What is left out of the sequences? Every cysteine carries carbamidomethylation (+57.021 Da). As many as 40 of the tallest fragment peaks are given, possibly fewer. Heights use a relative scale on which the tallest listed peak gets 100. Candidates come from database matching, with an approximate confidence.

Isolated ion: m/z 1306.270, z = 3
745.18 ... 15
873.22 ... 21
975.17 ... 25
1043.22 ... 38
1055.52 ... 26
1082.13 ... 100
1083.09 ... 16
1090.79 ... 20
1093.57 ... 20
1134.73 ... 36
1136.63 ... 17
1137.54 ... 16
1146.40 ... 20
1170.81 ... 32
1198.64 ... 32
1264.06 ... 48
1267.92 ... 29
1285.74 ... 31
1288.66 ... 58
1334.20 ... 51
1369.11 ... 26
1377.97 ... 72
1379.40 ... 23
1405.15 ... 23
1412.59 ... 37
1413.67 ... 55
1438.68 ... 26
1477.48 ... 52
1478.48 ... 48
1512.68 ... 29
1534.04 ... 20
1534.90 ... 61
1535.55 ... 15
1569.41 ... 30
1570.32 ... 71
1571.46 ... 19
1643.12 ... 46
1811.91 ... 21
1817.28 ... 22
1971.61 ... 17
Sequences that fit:
1. EMEENFALEAANYQDTIGRLQDEIQNMKEEMAR (90%)
Monoisotopic mass: 3915.7714 Da
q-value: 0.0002
Species: Rattus norvegicus
Measured neutral mass: 3915.788 Da
Order not shown by the fragments: E1-N5, A10-Y13, Q14-I24, Q25-R33
Matched peaks:
745.18 ... 15 "?"
873.22 ... 21 "?"
975.17 ... 25 "?"
1043.22 ... 38 "?"
1055.52 ... 26 "?"
1082.13 ... 100 "?"
1083.09 ... 16 "?"
1090.79 ... 20 "?"
1093.57 ... 20 "b9"
1134.73 ... 36 "?"
1136.63 ... 17 "y9"
1137.54 ... 16 "?"
1146.40 ... 20 "b10-H2O"
1170.81 ... 32 "?"
1198.64 ... 32 "?"
1264.06 ... 48 "?"
1267.92 ... 29 "?"
1285.74 ... 31 "?"
1288.66 ... 58 "?"
1334.20 ... 51 "?"
1369.11 ... 26 "?"
1377.97 ... 72 "?"
1379.40 ... 23 "?"
1405.15 ... 23 "?"
1412.59 ... 37 "y24++"
1413.67 ... 55 "?"
1438.68 ... 26 "?"
1477.48 ... 52 "y25++"
1478.48 ... 48 "?"
1512.68 ... 29 "b13"
1534.04 ... 20 "y26++"
1534.90 ... 61 "?"
1535.55 ... 15 "?"
1569.41 ... 30 "y27++"
1570.32 ... 71 "?"
1571.46 ... 19 "?"
1643.12 ... 46 "y28++"
1811.91 ... 21 "?"
1817.28 ... 22 "?"
1971.61 ... 17 "?"

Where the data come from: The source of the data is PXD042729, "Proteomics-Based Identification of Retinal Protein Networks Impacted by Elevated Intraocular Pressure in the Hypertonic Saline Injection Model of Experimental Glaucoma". Source species: Rattus norvegicus. Sample details: strain: Brown Norway; material: retina. Proteins were proteolysed with trypsin. Note that the instrument was LTQ Orbitrap Velos. Fragment m/z values are accurate only to about 0.5.